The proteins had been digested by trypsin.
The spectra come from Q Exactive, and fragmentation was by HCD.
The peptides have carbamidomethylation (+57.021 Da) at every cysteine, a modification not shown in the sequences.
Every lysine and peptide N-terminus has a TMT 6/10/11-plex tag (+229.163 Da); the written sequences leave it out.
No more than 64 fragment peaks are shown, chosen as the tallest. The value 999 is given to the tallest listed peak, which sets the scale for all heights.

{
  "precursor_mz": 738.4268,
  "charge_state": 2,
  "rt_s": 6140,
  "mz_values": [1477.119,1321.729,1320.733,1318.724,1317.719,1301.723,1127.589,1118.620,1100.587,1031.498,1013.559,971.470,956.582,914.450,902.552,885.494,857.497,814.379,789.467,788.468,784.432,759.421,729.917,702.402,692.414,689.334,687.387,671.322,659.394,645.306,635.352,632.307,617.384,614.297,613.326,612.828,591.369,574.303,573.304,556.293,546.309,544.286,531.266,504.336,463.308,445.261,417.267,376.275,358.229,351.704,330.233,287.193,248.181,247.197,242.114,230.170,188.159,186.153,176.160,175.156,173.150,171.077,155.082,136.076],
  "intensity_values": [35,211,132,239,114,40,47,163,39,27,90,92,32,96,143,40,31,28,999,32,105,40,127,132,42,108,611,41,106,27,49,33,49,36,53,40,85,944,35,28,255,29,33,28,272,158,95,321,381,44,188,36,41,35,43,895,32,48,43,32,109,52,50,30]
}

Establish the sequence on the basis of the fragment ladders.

The precursor ion (m/z 738.4268, charge 2+) has a neutral mass of 1474.839 Da.

y series, C-terminal end first, starting from the mass of water plus a proton (19.018):
y1 376.275: +357.257 = K(+229.16)
y2 463.308: +87.033 = S
y3 591.369: +128.061 = Q
y4 692.414: +101.045 = T
y5 789.467: +97.053 = P
y6 902.552: +113.085 = L/I
y8 1118.620: +216.068 = tentatively D + T, or E + S, order unknown
Between the last y ion and the whole peptide (MH+): 357.23 = Q with the terminal +229.16

b series, reading in from the N-terminus, initial value a proton (1.007):
b1 358.229: +357.222 = Q with the terminal +229.16
b2 445.261: +87.032 = S
b3 574.303: +129.042 = E
b4 687.387: +113.084 = L/I
b6 885.494: +198.107 = tentatively P + T, order unknown
b8 1100.587: +215.093 = tentatively N + T, or Q + S, order unknown
Last b ion to MH+ minus water: 357.25 = K(+229.16)

The peptide assignment is QSELPTQSK, for which the calculated mass is 1474.840 Da. These steps cannot tell L from I.

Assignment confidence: 99%
Identified fragments:
y1 376.275
y2 463.308
y3 591.369
y4 692.414
y5 789.467
y6 902.552
y8 1118.620
b1 358.229
b2 445.261
b3 574.303
b4 687.387
b6 885.494
b8 1100.587
b3-H2O 556.293
a1 330.233
a2 417.267
a3 546.309
a4 659.394
a6 857.497
parent-NH3²⁺ 729.917
intact tag 230.170